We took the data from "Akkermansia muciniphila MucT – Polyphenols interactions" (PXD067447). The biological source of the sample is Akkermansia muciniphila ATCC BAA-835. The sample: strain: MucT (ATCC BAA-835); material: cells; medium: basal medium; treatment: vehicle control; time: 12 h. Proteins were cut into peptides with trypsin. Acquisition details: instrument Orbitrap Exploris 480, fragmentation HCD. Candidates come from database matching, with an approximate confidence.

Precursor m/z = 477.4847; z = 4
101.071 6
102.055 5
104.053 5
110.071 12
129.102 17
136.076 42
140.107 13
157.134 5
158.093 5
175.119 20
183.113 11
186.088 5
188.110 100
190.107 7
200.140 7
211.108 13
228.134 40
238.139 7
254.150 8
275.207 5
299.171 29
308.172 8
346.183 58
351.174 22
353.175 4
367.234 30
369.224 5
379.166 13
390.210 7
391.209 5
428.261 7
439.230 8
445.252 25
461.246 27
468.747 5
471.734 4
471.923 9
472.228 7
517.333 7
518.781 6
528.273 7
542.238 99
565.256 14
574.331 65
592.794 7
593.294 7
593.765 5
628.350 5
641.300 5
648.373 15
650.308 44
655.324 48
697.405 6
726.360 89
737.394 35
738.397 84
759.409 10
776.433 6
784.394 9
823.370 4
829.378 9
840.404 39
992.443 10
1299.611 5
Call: LGHYGNRGSLEDYVGNR (99%)
PTMs: none
Formula: C81H123N27O27
Precursor mass error: +0.8 ppm
Intensity explained: 20%
Cleavages seen: 8 of 16
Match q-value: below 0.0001
From protein: ROK family protein (Amuc_0097, B2ULP8)
Organism: Akkermansia muciniphila
Observed mass: 1905.910 Da
Order taken from the database: L1-H3, Y4-S9, G15-N16
Ions assigned:
102.055 imm. E
110.071 imm. H
136.076 imm. Y
158.093 y1-NH3+
175.119 y1+
308.172 b3+
346.183 y3+
445.252 y4+
471.734 b9++
528.273 b10++
592.794 b11++
593.294 b11++ M+1
641.300 b12-H2O++
650.308 b12++
1299.611 b12+